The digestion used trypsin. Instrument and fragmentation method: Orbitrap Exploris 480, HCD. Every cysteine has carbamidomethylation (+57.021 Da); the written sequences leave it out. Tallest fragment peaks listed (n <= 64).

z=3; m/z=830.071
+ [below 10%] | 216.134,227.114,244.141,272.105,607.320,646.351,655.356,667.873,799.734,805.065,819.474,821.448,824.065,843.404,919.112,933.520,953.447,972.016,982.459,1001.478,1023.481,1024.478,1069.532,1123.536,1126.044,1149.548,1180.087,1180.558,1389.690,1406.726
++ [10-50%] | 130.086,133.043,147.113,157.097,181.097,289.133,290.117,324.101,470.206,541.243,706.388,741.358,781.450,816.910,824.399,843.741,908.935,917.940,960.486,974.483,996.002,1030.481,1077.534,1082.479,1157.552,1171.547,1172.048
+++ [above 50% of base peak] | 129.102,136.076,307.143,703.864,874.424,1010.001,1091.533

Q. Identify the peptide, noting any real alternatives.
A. SRSLYVLNMARDPEDSLAYCK (99%)

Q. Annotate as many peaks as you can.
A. b18^2+ = 1010.001, y2 = 307.143, b15^2+ = 874.424, y1-H2O = 129.102, b12^2+ = 703.864, imm(Y) = 136.076, b19^2+ = 1091.533, b16^2+ = 917.940, y3 = 470.206, b17^2+ = 974.483, y1 = 147.113, imm(C(cam)) = 133.043, b20^2+ M+1 = 1172.048, y1-NH3 = 130.086, y4 = 541.243, b16-H2O^2+ = 908.935, y6 = 741.358, y9 = 1082.479, y2-H2O = 289.133, p-NH3^3+ = 824.399, b20^2+ = 1171.547, b6 = 706.388, b14^2+ = 816.910, int(YC) = 324.101, y2-NH3 = 290.117, b2-NH3 = 227.114, b11^2+ = 646.351, b8 = 933.520, b2 = 244.141, p-H2O^3+ = 824.065, b7 = 819.474, b12-NH3 = 1389.690, b12 = 1406.726, b5 = 607.320

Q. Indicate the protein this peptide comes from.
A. Enhancer of mRNA-decapping protein 4 isoform X1 (LOC113501101, A0A7E5WB31), residues 365 to 385.

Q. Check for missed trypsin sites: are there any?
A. 2; cleavage was missed after R2 and R11.

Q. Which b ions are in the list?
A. b2, b5, b6, b7, b8, b11, b12, b14, b15, b16, b17, b18, b19 and b20.